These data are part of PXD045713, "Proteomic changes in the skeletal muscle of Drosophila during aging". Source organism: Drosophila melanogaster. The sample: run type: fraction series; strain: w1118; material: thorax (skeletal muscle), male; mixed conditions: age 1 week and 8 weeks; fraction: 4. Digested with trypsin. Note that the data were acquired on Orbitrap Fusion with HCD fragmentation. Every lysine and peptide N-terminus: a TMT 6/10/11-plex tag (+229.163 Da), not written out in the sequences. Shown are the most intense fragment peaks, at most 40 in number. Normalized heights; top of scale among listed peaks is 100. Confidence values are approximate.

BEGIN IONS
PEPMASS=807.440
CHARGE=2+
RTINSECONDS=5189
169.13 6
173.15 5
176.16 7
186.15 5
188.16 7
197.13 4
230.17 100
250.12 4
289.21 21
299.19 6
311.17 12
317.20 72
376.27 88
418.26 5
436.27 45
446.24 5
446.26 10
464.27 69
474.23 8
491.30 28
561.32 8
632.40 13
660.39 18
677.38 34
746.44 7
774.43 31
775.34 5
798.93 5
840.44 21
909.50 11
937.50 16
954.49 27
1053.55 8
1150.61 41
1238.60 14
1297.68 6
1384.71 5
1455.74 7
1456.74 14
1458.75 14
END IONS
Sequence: SFPVNYWDK
Match probability: 0.99
Mods: only the fixed ones
Theoretical neutral mass: 1612.8655 Da
Intensity explained: 90%
Observed mass: 1612.865 Da
What each peak is: int. PV-CO 169.13; int. PV 197.13; whole tag 230.17; a1 289.21; int. PVN 311.17; b1 317.20; y1 376.27; a2 436.27; b2-H2O 446.26; b2 464.27; int. PVNY 474.23; y2 491.30; b3 561.32; a4 632.40; b4 660.39; y3 677.38; a5 746.44; b5 774.43; int. PVNYWD 775.34; prec-NH3++ 798.93; y4 840.44; a6 909.50; b6 937.50; y5 954.49; y6 1053.55; y7 1150.61; b8 1238.60; y8 1297.68